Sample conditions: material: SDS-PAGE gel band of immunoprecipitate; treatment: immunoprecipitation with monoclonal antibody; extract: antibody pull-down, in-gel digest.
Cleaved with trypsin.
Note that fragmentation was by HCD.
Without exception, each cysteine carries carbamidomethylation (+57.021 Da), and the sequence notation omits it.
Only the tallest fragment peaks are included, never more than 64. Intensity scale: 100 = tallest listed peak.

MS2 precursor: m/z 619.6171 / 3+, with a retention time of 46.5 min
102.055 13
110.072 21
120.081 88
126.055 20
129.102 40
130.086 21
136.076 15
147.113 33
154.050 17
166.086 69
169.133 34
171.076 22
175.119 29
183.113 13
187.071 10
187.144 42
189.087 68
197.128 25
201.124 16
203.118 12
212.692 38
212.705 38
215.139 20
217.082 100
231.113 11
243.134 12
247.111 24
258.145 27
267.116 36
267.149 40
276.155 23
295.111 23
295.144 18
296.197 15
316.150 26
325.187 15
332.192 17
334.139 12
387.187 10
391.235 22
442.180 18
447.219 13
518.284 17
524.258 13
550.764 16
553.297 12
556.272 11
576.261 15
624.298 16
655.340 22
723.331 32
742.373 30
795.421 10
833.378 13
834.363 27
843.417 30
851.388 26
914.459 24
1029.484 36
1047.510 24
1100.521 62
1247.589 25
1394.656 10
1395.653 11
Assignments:
- 147.113: y1 +K
- 276.155: y2 +E
- 518.284: y4 +LE
- 655.340: y5 +H
- 742.373: y6 +S
- 843.417: y7 +T
- 914.459: y8 +A
- 1029.484: y9 +D
- 1100.521: y10 +A
- 550.764: y10^2
- 1247.589: y11 +F
- 624.298: y11^2
- 1394.656: y12 +F
- 217.082: b2 +SE
- 316.150: b3 +V
- 129.102: y1-18
- 130.086: y1-17
- 258.145: y2-18
- 387.187: y3-18
- 189.087: a2
- 187.071: internal AD
- 215.139: internal LE-28
- 243.134: internal LE
- 247.111: internal VM(ox)
- 267.116: internal M(ox)F-28
- 267.149: internal FF-28
- 295.111: internal M(ox)F
- 295.144: internal FF
- 334.139: internal FAD
- 442.180: internal M(ox)FF
- 102.055: imm(E)
- 110.072: imm(H)
- 120.081: imm(F)
- 1395.653: y12 iso1
Match: SEVM(ox)FFADATSHLEEK [99%]
Formula: C81H121N19O29S; Theoretical neutral mass: 1855.8298 Da; Share of listed intensity explained: 60%; Backbone bonds with an ion: 13 of 15; Protein's organism: Homo sapiens; Neutral mass: 1855.829 Da; Order not fixed by the main ion series: S1-E2, L13-E14